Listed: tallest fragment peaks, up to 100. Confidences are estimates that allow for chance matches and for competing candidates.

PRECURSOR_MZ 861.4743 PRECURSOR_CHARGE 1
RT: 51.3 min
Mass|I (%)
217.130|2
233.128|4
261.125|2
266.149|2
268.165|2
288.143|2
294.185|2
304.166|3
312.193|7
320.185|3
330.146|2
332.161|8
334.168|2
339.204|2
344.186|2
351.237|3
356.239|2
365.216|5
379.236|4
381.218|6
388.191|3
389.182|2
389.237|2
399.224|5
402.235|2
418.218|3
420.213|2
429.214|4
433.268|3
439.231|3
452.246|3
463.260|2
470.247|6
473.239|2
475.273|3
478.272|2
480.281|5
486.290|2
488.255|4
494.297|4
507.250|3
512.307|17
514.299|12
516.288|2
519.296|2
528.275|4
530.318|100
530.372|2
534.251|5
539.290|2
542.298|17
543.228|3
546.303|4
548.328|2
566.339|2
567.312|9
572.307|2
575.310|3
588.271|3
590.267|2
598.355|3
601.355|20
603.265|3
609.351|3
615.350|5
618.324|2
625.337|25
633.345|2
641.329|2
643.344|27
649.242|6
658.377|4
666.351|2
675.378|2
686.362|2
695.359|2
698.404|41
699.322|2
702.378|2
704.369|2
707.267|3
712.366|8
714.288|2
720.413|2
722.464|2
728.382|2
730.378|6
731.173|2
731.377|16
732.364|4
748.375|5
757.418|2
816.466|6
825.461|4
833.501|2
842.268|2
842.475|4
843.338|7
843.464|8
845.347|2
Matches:
  YPAPLTSI, 99%
Molecular formula: C41H64N8O12; Calculated monoisotopic mass: 860.4644 Da; Protein match: Zinc finger FYVE domain-containing protein 16 (ZFYVE16, Q7Z3T8); Position in protein: 1204-1211; Taxon: Homo sapiens; Order not shown by the fragments: none
Ions assigned:
a2 233.128
b2 261.125
internal PAP 266.149
internal PLT-H2O 294.185
a3 304.166
internal PLT 312.193
y3 320.185
b3 332.161
internal PAPL 379.236
internal PLTS 399.224
b4 429.214
y4 433.268
internal PAPLT 480.281
y5-H2O 512.307
a5 514.299
y5 530.318
b5 542.298
internal PAPLTS 567.312
y6 601.355
a6 615.350
b6-H2O 625.337
b6 643.344
y7 698.404
a7 702.378
b7-H2O 712.366
b7 730.378
precursor-H2O 843.464

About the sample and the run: Species: Homo sapiens. Experimental condition: material: pancreatic islets; clinical group: non-diabetic donor; treatment: none (untreated); extract: HLA class I-bound peptides (W6/32 immunoprecipitation). The spectra come from peptides that were not subjected to protease digestion. Data were collected on timsTOF SCP.